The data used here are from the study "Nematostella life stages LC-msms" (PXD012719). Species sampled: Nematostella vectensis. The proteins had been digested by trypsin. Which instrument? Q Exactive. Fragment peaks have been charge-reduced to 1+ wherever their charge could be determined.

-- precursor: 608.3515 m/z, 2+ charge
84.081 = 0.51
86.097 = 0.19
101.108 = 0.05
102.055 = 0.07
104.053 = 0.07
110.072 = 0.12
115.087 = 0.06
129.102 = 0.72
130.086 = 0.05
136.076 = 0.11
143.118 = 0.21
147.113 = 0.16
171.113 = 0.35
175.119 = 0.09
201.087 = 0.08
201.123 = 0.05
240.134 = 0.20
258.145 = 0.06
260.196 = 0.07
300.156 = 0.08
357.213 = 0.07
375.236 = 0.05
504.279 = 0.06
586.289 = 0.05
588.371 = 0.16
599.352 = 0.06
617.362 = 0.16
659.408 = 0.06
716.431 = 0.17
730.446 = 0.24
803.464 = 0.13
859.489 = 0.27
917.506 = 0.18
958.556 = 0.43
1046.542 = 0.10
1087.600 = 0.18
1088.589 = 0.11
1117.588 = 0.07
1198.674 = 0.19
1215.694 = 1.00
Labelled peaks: 84.081 is imm. K-NH3; 86.097 is imm. L/I; 101.108 is a_1; 102.055 is imm. E; 175.119 is y_1; 240.134 is b_2-H2O; 258.145 is b_2; 357.213 is b_3; 375.236 is y_3; 504.279 is y_4; 617.362 is y_5; 730.446 is y_6; 859.489 is y_7; 958.556 is y_8; 1087.600 is y_9; 1215.694 is prec
Assignment: KEVEIIETVR - firm, 99%
Chemical formula: C53H94N14O18; Monoisotopic mass: 1214.6871 Da; Matched intensity: 52%; Cleavages seen: 8 of 9; Protein match: Major vault protein (NEMVEDRAFT_v1g190506, A7SJL4); Taxon: Nematostella vectensis; Residues the ladder does not order: T8-V9